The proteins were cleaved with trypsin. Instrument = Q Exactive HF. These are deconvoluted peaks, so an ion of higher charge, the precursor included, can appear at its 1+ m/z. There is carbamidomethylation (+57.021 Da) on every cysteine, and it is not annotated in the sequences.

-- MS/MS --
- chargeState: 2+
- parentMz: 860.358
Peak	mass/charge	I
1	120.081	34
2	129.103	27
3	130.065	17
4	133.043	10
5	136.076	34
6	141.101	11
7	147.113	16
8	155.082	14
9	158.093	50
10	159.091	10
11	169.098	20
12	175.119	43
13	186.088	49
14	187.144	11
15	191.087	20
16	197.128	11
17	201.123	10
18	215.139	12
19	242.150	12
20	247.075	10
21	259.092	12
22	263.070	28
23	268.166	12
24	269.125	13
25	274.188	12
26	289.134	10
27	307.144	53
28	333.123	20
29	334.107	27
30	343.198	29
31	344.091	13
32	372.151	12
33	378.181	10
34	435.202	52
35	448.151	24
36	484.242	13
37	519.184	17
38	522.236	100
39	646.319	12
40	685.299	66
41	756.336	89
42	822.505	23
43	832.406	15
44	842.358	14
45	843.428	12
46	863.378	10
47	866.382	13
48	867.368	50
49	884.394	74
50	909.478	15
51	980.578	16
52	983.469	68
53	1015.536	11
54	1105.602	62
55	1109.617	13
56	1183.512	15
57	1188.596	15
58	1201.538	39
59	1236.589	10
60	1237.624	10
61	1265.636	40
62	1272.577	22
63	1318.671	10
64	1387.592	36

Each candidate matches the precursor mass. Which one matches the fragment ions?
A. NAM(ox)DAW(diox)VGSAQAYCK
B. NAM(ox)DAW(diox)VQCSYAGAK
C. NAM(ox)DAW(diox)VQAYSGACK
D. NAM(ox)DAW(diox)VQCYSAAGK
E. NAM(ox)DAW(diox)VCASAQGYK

(C)

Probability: 90%
Assignments: 147.113 (y(1)), 307.144 (y(2)), 378.181 (y(3)), 435.202 (y(4)), 522.236 (y(5)), 685.299 (y(6)), 756.336 (y(7)), 884.394 (y(8)), 983.469 (y(9)), 1201.538 (y(10)), 1272.577 (y(11)), 1387.592 (y(12)), 186.088 (b(2)), 333.123 (b(3)), 448.151 (b(4)), 519.184 (b(5)), 129.103 (y(1)-H2O), 289.134 (y(2)-H2O), 866.382 (y(8)-H2O), 867.368 (y(8)-NH3), 1183.512 (y(10)-H2O), 269.125 (b(3)-CH4SO), 158.093 (a(2)), 263.070 (M(ox)D internal), 334.107 (AM(ox)D internal), 133.043 (Imm-C(cam)), 136.076 (Imm-Y), 159.091 (Imm-W)